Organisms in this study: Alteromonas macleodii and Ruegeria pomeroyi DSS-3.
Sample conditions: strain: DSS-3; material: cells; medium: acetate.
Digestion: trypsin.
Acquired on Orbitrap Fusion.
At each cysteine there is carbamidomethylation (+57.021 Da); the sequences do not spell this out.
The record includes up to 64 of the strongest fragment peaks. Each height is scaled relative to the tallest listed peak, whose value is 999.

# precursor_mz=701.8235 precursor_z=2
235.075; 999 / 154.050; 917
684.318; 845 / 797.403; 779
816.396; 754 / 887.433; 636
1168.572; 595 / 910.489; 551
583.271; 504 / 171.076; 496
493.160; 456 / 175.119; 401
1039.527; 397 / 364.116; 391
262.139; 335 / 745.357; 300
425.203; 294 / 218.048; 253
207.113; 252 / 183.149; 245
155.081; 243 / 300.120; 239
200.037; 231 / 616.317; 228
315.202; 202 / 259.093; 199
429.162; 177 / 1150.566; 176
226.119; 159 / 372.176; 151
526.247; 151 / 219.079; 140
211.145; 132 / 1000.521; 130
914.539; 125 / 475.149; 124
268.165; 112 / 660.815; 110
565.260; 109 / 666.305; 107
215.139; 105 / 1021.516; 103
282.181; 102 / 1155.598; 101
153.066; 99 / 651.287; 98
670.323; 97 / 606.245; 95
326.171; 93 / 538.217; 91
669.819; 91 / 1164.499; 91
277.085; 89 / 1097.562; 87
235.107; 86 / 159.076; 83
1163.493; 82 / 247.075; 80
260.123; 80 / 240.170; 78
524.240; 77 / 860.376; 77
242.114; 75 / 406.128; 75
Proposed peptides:
1) SM[+15.9949]EEIITGTYDK, almost certain, 99%
Modifications: oxidation on M2; Monoisotopic mass: 1401.6334 Da; Bonds covered: 9 of 11
Assignments: 235.075 b2, 684.318 y6, 797.403 y7, 1168.572 y10, 910.489 y8, 583.271 y5, 171.076 b2-CH4SO, 493.160 b4, 1039.527 y9, 364.116 b3, 262.139 y2, 425.203 y3, 300.120 b3-CH4SO, 259.093 internal-EE, 429.162 b4-CH4SO, 1150.566 y10-H2O, 372.176 internal-EEI, 526.247 y4, 475.149 b4-H2O, 565.260 y5-H2O, 666.305 y6-H2O, 215.139 internal-IT, 1021.516 y9-H2O, 606.245 b5, 277.085 internal-M[+15.9949]E, 159.076 internal-TG, 260.123 internal-TGT, 242.114 internal-TGT-H2O, 406.128 internal-M[+15.9949]EE
Looks chimeric with: DMGPLAAENNGGVR/2 at m/z 700.83, with 175.119 y1, 247.075 b2, 616.317 y6, 745.357 y7, 816.396 y8, 887.433 y9, 1000.521 y10, 1097.562 y11